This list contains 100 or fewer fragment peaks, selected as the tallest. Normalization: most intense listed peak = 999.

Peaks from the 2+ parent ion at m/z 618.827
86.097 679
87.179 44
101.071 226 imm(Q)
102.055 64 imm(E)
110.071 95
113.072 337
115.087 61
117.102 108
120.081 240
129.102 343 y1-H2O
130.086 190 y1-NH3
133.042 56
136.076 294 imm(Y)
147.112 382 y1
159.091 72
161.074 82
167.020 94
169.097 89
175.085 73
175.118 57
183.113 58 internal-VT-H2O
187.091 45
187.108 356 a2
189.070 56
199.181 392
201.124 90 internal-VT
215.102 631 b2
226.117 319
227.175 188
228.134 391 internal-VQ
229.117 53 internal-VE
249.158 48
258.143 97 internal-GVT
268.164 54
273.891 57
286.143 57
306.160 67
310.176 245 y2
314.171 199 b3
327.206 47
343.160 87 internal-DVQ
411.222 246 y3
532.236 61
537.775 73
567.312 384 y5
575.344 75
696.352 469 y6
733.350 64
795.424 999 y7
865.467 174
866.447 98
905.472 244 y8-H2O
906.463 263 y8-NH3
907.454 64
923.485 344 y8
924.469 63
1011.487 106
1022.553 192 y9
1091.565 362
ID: VDVQVEGVTYK (prob. 99%)
Modified residues: none
Elemental formula: C55H89N13O19
Calculated monoisotopic mass: 1235.6398 Da
Share of listed intensity explained: 60%
Backbone bonds with an ion: 8 of 10
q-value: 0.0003
Species: Nematostella vectensis

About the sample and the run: The origin of the sample is Nematostella vectensis. Proteins were proteolysed with trypsin. The measurements were made on Q Exactive. Peaks come from MaxQuant's processed lists, in which most multiply charged fragments are given as 1+.